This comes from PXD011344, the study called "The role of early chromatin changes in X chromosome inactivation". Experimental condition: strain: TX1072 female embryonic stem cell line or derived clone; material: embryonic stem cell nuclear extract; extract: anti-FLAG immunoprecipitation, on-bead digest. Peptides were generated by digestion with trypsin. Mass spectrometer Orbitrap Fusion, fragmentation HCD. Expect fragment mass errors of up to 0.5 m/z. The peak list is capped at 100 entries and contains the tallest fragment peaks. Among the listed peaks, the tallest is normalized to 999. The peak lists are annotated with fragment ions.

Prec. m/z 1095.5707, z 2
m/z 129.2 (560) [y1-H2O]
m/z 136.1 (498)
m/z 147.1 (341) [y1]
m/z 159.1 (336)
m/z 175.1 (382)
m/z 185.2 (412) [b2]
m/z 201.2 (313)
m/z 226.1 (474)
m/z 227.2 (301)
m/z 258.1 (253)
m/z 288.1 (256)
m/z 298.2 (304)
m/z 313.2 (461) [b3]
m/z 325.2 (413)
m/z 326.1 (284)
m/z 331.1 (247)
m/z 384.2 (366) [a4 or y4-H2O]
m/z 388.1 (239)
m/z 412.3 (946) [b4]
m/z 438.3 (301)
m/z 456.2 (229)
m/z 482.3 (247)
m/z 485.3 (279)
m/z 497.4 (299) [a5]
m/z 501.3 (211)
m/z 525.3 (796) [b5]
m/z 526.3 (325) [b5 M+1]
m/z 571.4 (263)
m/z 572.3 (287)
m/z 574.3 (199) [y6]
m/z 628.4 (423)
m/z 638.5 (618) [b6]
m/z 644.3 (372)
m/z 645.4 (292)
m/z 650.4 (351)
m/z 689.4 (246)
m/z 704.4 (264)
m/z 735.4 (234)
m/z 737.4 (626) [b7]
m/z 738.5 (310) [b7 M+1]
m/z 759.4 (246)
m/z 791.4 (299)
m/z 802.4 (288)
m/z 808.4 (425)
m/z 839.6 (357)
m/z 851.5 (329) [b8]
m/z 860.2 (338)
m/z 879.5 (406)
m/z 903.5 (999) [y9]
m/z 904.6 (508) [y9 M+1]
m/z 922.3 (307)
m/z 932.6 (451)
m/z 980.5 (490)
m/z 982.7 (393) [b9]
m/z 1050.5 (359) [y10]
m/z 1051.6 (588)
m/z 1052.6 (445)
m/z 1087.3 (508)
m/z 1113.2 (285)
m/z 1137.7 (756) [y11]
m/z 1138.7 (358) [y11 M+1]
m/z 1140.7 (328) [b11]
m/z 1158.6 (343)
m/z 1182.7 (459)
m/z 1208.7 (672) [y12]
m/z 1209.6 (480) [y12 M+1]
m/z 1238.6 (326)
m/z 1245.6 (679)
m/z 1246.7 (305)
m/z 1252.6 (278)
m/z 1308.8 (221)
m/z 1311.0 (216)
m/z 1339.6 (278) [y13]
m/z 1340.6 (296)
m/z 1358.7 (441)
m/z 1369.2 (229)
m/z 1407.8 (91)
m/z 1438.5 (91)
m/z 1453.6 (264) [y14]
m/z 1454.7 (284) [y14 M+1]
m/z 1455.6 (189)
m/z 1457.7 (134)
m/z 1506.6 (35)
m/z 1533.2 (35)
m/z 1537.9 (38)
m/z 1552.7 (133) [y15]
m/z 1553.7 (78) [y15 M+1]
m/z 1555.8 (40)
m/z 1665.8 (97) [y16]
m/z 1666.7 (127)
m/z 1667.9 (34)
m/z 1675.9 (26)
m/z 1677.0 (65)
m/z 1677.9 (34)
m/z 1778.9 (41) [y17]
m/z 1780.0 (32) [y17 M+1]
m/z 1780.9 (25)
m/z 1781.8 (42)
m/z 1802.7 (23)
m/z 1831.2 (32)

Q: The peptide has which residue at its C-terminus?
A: K = lysine.

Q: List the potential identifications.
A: SPQVILVNMASFPECTAAAIK (99%)

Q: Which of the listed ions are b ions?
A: b2, b3, b4, b5, b6, b7, b8, b9 and b11.